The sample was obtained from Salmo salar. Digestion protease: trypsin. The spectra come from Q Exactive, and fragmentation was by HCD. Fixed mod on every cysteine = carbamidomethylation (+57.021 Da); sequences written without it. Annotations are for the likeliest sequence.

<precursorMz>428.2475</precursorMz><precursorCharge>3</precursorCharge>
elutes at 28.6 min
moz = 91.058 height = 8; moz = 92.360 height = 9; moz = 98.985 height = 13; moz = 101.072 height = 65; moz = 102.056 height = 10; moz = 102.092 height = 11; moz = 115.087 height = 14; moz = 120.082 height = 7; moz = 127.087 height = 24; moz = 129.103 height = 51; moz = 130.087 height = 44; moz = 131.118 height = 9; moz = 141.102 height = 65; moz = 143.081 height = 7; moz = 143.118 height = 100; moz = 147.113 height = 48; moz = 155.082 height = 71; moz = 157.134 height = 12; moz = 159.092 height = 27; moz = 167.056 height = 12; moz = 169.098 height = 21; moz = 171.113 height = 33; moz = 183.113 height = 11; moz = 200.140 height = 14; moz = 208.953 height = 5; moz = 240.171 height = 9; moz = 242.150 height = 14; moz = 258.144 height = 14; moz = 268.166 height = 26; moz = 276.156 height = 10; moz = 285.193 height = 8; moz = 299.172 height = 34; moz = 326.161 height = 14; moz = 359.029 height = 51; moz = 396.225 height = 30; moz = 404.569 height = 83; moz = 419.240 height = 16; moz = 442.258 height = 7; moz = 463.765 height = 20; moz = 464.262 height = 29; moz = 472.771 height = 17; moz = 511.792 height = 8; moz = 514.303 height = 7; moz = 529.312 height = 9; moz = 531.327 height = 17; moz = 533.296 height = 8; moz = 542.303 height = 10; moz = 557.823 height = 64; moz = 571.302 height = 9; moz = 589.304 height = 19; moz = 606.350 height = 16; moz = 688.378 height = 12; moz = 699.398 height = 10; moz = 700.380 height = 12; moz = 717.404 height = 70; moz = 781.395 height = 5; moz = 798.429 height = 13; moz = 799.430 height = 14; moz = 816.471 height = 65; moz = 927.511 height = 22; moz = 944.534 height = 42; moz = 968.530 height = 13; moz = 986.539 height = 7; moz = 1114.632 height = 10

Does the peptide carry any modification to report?
No modifications to list.

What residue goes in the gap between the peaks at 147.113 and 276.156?
The distance between the peaks is 129.043, which fits the residue mass of glutamate (E), 129.043.

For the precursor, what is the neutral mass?
Multiplying (m/z − 1.00728) by 3 gives a neutral mass of 1281.721 Da.

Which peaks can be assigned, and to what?
147.113,y1
276.156,y2
531.327,y4
717.404,y5
816.471,y6
944.534,y7
472.771,y7^2
529.312,y8^2
1114.632,y9
557.823,y9^2
606.350,y10^2
404.569,y10^3
169.098,b2
129.103,y1-H2O
130.087,y1-NH3
258.144,y2-H2O
514.303,y4-NH3
699.398,y5-H2O
700.380,y5-NH3
927.511,y7-NH3
463.765,y7-H2O^2
141.102,a2
127.087,PG-CO internal
143.118,GL-CO internal
155.082,PG internal
171.113,GL internal
242.150,LQ internal
268.166,PGL internal
299.172,GLQ internal
396.225,PGLQ internal
442.258,VWR internal
571.302,WRVE internal
101.072,Imm-Q
102.056,Imm-E
159.092,Imm-W

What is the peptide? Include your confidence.
1. APGLQVWRVEK (prob. 0.99)